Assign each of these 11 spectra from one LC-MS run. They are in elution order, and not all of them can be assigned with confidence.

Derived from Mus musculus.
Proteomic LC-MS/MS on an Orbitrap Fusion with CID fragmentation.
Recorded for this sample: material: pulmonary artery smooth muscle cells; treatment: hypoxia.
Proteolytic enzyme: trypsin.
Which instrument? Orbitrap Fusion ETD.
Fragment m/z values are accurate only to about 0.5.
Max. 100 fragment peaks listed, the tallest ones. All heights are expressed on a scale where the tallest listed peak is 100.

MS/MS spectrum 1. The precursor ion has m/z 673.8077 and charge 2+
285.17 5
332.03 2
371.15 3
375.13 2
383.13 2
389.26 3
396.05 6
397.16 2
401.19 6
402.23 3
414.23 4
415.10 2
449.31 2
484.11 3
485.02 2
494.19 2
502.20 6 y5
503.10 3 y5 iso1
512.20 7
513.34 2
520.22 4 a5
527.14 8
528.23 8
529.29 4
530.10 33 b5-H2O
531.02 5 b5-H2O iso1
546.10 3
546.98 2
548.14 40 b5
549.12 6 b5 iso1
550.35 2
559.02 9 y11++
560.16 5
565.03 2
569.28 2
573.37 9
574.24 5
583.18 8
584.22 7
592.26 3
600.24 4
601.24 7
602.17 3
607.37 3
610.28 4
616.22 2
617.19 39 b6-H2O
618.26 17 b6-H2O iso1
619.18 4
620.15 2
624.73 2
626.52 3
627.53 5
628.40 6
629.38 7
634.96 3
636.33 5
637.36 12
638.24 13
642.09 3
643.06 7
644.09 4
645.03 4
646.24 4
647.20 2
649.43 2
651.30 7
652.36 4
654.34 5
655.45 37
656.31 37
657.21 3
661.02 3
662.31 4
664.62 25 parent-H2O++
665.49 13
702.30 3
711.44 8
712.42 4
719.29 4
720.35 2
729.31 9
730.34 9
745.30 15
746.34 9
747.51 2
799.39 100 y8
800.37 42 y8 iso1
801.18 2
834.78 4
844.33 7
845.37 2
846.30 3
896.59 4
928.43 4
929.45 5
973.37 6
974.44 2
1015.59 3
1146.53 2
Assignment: TEDDSSLPPGSNK (about even)
Measured neutral mass: 1345.601 Da

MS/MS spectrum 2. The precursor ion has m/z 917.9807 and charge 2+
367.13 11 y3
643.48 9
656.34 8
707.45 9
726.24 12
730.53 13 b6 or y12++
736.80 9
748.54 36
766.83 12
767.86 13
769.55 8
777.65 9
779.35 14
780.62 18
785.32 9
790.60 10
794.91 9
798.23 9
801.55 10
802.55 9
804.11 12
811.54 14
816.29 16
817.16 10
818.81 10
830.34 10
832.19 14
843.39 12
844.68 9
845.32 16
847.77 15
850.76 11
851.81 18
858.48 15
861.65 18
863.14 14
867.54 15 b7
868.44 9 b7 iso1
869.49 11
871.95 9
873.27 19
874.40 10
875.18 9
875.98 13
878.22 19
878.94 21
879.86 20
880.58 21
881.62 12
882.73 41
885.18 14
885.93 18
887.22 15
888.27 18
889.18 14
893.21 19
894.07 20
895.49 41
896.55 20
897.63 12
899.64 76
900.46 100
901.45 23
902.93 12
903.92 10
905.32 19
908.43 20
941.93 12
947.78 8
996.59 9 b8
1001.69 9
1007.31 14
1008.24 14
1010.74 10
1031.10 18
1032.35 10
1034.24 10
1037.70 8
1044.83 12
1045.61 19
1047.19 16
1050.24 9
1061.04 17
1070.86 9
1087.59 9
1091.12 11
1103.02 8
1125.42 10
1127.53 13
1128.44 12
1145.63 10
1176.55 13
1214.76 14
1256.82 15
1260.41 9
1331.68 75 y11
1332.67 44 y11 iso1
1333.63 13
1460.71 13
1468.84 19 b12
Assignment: SC(cam)KKPEHELFLVYGK (highly likely)
Modifications: carbamidomethylation on C2
Protein: Prolow-density lipoprotein receptor-related protein 1 (Lrp1, Q91ZX7)
Protein's organism: Mus musculus
Measured neutral mass: 1833.947 Da

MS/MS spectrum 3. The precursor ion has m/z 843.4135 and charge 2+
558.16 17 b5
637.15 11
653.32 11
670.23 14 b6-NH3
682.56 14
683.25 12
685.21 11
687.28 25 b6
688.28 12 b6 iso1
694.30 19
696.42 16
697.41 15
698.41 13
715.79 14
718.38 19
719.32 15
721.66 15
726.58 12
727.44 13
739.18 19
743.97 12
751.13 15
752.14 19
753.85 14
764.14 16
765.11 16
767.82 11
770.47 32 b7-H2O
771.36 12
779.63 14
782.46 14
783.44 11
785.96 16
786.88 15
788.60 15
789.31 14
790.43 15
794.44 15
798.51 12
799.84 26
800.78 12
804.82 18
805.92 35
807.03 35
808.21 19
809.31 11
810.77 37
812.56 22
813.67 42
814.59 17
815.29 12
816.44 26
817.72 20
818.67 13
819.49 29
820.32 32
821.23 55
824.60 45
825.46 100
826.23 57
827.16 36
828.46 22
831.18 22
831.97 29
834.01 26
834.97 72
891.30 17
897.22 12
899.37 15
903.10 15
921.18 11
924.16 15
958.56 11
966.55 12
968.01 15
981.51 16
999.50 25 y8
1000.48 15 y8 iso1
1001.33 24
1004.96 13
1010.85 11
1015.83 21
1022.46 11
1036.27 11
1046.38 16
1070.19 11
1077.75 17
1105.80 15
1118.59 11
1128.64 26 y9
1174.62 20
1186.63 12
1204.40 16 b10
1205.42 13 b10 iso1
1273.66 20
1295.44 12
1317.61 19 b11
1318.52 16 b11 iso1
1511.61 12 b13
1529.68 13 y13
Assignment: RNSAEETWMVIHGR (almost certain)
Modifications: none
Protein: Cytochrome b5 type B (Cyb5b, Q9CQX2)
Protein's organism: Mus musculus
Measured neutral mass: 1684.812 Da

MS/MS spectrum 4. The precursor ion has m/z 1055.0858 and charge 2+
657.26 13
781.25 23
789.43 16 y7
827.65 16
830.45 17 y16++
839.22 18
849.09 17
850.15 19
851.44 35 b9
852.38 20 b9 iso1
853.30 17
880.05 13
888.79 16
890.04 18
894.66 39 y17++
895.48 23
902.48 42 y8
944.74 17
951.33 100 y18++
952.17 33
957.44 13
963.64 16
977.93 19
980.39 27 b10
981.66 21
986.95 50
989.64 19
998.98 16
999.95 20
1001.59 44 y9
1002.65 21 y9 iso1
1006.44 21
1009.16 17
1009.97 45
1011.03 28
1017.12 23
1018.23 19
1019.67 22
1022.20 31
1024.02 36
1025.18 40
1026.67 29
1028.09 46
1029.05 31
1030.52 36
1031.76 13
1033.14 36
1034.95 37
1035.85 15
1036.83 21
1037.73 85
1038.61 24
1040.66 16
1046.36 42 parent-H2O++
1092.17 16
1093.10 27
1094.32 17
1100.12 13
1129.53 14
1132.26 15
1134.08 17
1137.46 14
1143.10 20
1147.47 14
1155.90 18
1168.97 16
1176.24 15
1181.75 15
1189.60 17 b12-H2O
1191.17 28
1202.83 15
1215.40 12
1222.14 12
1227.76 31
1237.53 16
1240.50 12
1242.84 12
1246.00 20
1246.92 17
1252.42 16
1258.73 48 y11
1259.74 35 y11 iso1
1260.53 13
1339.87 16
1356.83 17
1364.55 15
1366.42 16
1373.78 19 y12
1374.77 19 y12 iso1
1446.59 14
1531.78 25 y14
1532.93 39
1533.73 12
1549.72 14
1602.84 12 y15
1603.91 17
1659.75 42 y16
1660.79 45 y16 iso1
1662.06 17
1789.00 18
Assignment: HALKGAGTDEKVLTEIIASR (almost certain)
Modifications: none
Protein: Annexin A5 (Anxa5, P48036)
Protein's organism: Mus musculus
Measured neutral mass: 2108.157 Da

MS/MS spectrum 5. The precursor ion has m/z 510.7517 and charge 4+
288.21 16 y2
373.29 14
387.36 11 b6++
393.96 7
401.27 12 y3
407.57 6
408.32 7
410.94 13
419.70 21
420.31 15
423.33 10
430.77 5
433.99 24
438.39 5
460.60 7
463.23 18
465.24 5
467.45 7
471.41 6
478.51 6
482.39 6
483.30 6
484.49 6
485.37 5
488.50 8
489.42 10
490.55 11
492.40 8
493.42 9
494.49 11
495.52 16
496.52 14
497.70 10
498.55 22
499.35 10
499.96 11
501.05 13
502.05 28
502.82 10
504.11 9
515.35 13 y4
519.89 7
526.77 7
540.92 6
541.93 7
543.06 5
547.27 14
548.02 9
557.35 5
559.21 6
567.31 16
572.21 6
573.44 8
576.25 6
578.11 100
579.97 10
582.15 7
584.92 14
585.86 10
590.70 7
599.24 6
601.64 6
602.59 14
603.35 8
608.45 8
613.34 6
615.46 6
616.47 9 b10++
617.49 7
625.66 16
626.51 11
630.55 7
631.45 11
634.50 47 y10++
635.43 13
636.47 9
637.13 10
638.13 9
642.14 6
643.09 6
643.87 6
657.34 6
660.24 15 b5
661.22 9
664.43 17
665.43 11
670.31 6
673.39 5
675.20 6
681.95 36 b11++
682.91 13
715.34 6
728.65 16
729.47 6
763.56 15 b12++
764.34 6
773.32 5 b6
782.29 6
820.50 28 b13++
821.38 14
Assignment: WKDDDISQKDMYNIIR (almost certain)
Modifications: none
Protein: Holocytochrome c-type synthase (Hccs, P53702)
Protein's organism: Mus musculus
Measured neutral mass: 2038.978 Da

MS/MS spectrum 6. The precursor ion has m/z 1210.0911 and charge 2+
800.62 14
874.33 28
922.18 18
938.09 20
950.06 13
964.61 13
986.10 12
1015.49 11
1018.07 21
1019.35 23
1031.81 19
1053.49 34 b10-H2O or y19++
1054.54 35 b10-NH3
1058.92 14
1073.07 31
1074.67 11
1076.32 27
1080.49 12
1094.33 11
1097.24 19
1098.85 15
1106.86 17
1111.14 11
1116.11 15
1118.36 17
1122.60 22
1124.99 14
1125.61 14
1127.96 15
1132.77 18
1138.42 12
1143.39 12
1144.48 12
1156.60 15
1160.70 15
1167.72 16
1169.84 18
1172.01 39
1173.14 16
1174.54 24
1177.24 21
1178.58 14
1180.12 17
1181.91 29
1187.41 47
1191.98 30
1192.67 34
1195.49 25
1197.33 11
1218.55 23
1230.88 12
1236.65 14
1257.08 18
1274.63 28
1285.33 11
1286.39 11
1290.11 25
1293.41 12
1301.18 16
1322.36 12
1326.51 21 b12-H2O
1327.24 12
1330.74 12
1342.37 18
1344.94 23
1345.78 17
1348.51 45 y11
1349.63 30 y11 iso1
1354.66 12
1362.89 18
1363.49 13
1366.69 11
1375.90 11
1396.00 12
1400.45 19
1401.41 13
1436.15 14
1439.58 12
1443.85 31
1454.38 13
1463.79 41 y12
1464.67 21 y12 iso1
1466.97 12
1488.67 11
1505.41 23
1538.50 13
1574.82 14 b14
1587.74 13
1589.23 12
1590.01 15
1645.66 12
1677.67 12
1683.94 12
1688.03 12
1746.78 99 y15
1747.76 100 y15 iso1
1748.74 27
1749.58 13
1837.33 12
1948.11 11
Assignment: WQASSLPADDLC(cam)TENAIMLKR (highly likely)
Modifications: carbamidomethylation on C12
Protein: Cytoplasmic dynein 1 heavy chain 1 (Dync1h1, Q9JHU4)
Protein's organism: Mus musculus
Measured neutral mass: 2418.168 Da

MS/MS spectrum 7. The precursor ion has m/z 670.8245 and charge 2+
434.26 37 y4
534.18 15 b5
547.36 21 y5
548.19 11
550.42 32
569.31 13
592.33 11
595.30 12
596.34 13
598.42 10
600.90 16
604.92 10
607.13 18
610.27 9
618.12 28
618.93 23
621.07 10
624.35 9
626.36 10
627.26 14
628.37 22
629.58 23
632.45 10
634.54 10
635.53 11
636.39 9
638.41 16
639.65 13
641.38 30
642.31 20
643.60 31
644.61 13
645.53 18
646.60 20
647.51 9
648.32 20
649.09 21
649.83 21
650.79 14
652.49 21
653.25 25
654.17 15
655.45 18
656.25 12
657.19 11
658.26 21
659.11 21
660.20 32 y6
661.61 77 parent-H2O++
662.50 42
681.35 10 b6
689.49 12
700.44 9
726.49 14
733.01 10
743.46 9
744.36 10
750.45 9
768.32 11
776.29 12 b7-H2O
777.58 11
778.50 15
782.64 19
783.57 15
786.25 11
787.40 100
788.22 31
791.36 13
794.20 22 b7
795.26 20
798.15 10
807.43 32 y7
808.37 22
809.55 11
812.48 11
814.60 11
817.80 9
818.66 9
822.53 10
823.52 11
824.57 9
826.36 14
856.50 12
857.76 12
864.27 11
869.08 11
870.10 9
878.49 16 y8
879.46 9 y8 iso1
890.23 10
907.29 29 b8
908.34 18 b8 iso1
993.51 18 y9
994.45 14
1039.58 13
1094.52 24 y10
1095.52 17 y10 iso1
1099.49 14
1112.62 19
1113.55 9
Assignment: DMTDAFILSAEK (almost certain)
Modifications: none
Protein: Cytochrome P450 1B1 (Cyp1b1, Q64429)
Protein's organism: Mus musculus
Measured neutral mass: 1339.634 Da

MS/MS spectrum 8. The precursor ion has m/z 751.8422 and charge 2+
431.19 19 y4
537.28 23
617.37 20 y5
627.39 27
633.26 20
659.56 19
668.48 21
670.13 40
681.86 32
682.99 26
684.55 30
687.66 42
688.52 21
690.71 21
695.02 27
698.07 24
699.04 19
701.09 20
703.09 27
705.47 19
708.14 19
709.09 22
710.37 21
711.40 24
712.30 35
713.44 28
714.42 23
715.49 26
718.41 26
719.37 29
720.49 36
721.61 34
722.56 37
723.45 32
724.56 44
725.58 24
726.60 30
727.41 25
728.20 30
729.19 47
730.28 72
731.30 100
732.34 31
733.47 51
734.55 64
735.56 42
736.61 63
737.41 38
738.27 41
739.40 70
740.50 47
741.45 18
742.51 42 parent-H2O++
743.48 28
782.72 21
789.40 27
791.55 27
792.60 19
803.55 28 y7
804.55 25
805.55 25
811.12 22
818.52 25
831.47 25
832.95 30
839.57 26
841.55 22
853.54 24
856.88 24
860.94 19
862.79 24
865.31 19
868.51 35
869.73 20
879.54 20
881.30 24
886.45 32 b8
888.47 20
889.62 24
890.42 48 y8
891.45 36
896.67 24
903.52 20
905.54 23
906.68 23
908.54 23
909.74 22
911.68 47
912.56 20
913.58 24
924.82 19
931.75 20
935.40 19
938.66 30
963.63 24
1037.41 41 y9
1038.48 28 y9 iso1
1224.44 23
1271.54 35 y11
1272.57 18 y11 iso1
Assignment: AC(cam)SFFSDAWGNLK (highly likely)
Modifications: carbamidomethylation on C2
Protein: Nuclear receptor coactivator 4 (Ncoa4, Q5U4H9)
Protein's organism: Mus musculus
Measured neutral mass: 1501.670 Da

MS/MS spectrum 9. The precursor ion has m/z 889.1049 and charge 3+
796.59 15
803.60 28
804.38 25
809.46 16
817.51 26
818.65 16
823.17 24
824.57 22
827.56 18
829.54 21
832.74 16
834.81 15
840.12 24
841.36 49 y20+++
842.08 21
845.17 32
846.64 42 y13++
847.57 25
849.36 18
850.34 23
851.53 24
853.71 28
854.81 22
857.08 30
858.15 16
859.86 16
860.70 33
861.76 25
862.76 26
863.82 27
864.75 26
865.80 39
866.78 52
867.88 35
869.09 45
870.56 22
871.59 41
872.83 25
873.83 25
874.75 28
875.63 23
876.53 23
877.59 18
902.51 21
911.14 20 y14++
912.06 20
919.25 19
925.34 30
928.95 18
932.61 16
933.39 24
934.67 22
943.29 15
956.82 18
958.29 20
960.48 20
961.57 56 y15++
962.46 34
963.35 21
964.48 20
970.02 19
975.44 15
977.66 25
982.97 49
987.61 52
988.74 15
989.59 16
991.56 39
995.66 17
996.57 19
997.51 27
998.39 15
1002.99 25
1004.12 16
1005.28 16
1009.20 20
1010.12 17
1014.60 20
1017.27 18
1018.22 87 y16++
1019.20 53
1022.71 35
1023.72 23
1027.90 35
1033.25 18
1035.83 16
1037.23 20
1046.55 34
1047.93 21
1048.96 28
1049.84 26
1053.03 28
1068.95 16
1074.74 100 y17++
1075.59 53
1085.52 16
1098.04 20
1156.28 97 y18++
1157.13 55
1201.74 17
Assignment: SGPIYIITEYC(cam)FYGDLVNYLHK (highly likely)
Modifications: carbamidomethylation on C11
Protein: Platelet-derived growth factor receptor alpha (Pdgfra, P26618)
Protein's organism: Mus musculus
Measured neutral mass: 2664.293 Da

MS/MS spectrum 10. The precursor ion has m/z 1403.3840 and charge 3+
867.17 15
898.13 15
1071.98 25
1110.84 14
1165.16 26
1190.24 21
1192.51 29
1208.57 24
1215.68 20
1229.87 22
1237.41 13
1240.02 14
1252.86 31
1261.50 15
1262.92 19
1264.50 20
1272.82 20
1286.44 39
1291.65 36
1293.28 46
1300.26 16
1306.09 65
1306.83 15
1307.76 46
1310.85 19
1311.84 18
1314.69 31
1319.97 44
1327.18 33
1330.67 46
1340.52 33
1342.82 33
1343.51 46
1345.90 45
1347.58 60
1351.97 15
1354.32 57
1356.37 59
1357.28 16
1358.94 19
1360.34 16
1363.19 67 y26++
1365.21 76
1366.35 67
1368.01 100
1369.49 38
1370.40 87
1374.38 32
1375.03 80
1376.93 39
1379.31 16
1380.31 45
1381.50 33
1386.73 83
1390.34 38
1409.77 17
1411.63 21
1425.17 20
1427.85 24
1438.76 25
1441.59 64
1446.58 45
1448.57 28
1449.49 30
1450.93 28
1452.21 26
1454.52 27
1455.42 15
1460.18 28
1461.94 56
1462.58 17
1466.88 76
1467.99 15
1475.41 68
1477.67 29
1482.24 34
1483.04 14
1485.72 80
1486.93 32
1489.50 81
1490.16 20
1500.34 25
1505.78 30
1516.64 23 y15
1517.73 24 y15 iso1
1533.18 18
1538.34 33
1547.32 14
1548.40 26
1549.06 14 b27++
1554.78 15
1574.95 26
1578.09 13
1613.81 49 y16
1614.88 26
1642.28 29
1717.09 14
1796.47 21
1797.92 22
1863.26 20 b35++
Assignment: IPTFPQLLTDGHYMTLPLSLDQLPC(cam)EDLTGGSGGVPVLR (about even)
Measured neutral mass: 4207.130 Da

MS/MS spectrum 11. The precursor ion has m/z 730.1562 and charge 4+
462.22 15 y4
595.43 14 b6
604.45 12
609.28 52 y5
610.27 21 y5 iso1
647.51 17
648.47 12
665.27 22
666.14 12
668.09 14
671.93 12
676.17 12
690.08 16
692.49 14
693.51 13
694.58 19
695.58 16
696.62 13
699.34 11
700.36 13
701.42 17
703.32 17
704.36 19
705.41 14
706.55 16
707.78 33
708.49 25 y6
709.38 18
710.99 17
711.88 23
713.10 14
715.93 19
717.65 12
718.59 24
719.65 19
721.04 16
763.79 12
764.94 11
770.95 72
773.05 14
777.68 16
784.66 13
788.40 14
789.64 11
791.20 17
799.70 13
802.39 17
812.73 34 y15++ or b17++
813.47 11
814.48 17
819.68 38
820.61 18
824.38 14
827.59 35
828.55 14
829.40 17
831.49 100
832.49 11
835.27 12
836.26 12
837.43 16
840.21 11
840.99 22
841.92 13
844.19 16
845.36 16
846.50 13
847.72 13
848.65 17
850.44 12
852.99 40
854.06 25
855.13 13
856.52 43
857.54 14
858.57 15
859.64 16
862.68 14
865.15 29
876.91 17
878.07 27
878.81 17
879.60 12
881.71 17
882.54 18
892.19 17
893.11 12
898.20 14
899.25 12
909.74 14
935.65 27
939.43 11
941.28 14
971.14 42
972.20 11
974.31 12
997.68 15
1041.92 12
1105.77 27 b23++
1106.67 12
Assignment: ILVVGIGNSAADIASELSKTAAQVFVSTR (almost certain)
Modifications: none
Protein: Dimethylaniline monooxygenase [N-oxide-forming] 2 (Fmo2, Q8K2I3)
Protein's organism: Mus musculus
Measured neutral mass: 2916.596 Da